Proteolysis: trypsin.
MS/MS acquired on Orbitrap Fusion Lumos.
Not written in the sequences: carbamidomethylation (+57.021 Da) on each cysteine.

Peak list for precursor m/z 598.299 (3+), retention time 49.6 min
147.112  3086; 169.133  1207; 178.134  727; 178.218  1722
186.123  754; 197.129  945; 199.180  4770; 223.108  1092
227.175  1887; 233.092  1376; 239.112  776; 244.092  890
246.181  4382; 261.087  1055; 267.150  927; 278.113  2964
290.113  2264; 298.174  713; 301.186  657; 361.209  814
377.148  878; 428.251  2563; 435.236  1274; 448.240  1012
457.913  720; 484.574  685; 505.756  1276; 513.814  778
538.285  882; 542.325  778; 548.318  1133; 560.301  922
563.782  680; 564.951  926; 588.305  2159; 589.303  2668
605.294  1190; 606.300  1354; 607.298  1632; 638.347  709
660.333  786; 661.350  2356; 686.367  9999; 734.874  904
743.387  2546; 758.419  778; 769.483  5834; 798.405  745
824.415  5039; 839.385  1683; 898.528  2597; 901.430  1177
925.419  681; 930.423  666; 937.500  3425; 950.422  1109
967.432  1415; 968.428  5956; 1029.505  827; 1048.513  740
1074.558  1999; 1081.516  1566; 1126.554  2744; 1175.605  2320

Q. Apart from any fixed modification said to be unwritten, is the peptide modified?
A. No, there is none to report.

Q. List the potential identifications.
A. GSYNPVTHIYTAQDVK (prob. 99%)

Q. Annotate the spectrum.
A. [(147.112, "y1"), (246.181, "y2"), (290.113, "b3-H2O"), (298.174, "int PVT"), (361.209, "y3"), (435.236, "int PVTH"), (548.318, "int PVTHI"), (560.301, "y5"), (588.305, "y10^2+"), (661.350, "y6"), (686.367, "y12^2+"), (734.874, "y13-NH3^2+"), (743.387, "y13^2+"), (824.415, "y7"), (937.500, "y8"), (1074.558, "y9"), (1175.605, "y10")]

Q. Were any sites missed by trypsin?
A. No missed sites.

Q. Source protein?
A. Beta-hexosaminidase subunit alpha (HEXA, P06865), residues 225 to 240.